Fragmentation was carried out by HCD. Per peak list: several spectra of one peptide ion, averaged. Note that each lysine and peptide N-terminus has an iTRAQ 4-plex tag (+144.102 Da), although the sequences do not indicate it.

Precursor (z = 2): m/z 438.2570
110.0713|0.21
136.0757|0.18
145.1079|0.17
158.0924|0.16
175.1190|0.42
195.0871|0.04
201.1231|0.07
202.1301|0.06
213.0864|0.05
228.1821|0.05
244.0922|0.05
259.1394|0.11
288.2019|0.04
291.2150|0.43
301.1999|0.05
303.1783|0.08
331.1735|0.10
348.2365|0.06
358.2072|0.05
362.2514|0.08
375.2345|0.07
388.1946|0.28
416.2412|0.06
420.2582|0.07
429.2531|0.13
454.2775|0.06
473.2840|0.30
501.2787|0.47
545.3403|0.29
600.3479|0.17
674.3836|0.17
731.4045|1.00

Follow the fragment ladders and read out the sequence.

The precursor appears at m/z 438.2570 with charge 2+; its neutral mass is 874.499 Da.

The y series goes from the C-terminus, and its starting value is water plus a proton (19.018):
y1 175.1190: +156.1012 = R
y3 375.2345: +200.1155 = a mass that would fit L/I + S, or T + V
y5 545.3403: +170.1058 = a mass that would fit A + V, or G + L/I
y6 674.3836: +129.0433 = E
From the end of the y ladder to the whole peptide (MH+): 201.12 = G with the terminal +144.10

Take a proton (1.007) as the start and read the b series from the N-terminus:
b1 202.1301: +201.1228 = G with the terminal +144.10
b2 331.1735: +129.0434 = E
b3 388.1946: +57.0211 = G
b4 501.2787: +113.0841 = L/I
b5 600.3479: +99.0692 = V
The whole peptide (MH+ - H2O) lies 257.15 above the last b ion, matching a mass that would fit R + T

The complement of y 175.1190 lies 101.05 from b 600.3479: T

Sequence matched: GEGIVTR (theoretical mass 874.499 Da). Note that the steps do not separate L from I.

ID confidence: 99%
Peak labels:
mz,ion
145.1079,intact tag
158.0924,y1-NH3
175.1190,y1
201.1231,internal-VT
202.1301,b1
259.1394,y2-NH3
303.1783,a2
331.1735,b2
358.2072,y3-NH3
375.2345,y3
388.1946,b3
429.2531,p-H2O(2+)
473.2840,a4
501.2787,b4
545.3403,y5
600.3479,b5
674.3836,y6